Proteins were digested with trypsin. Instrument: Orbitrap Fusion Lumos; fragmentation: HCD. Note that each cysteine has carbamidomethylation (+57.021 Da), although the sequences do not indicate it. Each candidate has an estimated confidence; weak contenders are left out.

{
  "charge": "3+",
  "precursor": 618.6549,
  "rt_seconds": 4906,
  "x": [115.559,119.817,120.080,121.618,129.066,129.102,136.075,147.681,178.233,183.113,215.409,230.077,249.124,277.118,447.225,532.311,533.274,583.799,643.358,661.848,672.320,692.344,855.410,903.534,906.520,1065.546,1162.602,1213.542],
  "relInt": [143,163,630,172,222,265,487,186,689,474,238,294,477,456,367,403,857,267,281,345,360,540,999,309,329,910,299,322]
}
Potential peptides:
  FEVALQTPLYCSLNAK (highly likely, 90%)
Chemical formula: C84H132N20O25S; Theoretical neutral mass: 1852.9393 Da; Precursor mass error: +1.9 ppm; Matched intensity: 61%; Backbone bonds with an ion: 7 of 15; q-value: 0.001; Observed mass: 1852.943 Da
Fragment matches: [(855.410, "y_7"), (1065.546, "y_9"), (533.274, "y_9²⁺"), (120.080, "F immonium"), (692.344, "y_6"), (136.075, "Y immonium"), (249.124, "a_2"), (277.118, "b_2"), (532.311, "y_5"), (447.225, "b_4"), (1162.602, "b_10"), (583.799, "y_10²⁺"), (129.102, "y_1-H2O")]